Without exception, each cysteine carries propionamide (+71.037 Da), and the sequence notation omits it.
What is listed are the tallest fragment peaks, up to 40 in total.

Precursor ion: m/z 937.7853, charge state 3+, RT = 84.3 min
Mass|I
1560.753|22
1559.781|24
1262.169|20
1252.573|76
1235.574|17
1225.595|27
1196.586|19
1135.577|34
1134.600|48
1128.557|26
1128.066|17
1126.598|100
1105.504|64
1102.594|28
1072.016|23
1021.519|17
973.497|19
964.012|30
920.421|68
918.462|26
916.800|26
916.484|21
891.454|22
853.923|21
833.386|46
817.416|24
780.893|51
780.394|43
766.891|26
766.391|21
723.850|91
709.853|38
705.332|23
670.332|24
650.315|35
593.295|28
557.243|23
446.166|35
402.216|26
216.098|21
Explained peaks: [(723.850, "b13²⁺"), (1252.573, "y12"), (920.421, "y9"), (1105.504, "y11"), (780.893, "b14²⁺ iso1"), (833.386, "y8"), (780.394, "b14²⁺"), (650.315, "b12²⁺"), (593.295, "b11²⁺"), (402.216, "y3-H2O"), (670.332, "b7"), (1559.781, "b14"), (705.332, "y6"), (557.243, "b6"), (853.923, "b15²⁺"), (216.098, "b3"), (973.497, "b9"), (1128.066, "y20²⁺")]
Call: SGAFGHLFRPDNFIFGQSGAGNNW(+15.99)AK (70%)
Neutral mass: 2810.334 Da

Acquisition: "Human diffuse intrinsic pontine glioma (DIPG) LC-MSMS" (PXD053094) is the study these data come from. Source organism: Homo sapiens. Recorded for this sample: material: anti-Flag immunoprecipitate from whole-cell lysate; extract: Flag affinity pull-down, SDS-PAGE gel bands. Digestion was done with trypsin. The instrument was Q Exactive HF, and the fragmentation method was HCD.